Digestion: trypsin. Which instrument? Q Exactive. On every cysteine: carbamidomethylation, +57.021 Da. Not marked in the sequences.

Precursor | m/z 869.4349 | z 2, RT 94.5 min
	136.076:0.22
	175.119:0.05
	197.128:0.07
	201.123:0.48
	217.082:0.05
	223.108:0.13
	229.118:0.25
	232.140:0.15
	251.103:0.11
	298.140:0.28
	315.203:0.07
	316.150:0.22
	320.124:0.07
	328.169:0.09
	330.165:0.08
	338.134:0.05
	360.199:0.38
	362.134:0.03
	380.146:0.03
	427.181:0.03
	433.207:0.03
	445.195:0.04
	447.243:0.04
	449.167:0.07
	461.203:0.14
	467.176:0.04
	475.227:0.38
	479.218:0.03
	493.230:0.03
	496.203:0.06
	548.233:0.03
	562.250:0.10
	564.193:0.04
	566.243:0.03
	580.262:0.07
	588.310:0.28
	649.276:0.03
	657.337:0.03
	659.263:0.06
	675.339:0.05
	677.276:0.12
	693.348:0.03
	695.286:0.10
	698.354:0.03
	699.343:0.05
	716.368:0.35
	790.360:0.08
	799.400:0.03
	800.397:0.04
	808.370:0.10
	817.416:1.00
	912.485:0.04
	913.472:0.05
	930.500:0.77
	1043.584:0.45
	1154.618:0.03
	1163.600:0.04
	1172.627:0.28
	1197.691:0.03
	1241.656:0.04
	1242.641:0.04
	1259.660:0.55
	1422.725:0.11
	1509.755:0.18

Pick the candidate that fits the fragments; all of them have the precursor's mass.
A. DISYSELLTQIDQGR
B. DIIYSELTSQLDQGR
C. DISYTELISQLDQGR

A, that is, DISYSELLTQIDQGR.

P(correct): 99%
Matched peaks: 175.119 y1+, 232.140 y2+, 360.199 y3+, 475.227 y4+, 588.310 y5+, 716.368 y6+, 817.416 y7+, 930.500 y8+, 1043.584 y9+, 1172.627 y10+, 1259.660 y11+, 1422.725 y12+, 1509.755 y13+, 229.118 b2+, 316.150 b3+, 479.218 b4+, 566.243 b5+, 695.286 b6+, 808.370 b7+, 698.354 y6-H2O+, 699.343 y6-NH3+, 799.400 y7-H2O+, 800.397 y7-NH3+, 912.485 y8-H2O+, 913.472 y8-NH3+, 1154.618 y10-H2O+, 1241.656 y11-H2O+, 1242.641 y11-NH3+, 298.140 b3-H2O+, 461.203 b4-H2O+, 548.233 b5-H2O+, 677.276 b6-H2O+, 790.360 b7-H2O+, 201.123 a2+, 217.082 internal SE, 223.108 internal SY-CO, 251.103 internal SY, 320.124 internal SYS-H2O, 330.165 internal SEL, 338.134 internal SYS, 362.134 internal YSE-H2O, 380.146 internal YSE, 467.176 internal SYSE, 493.230 internal YSEL, 136.076 imm Y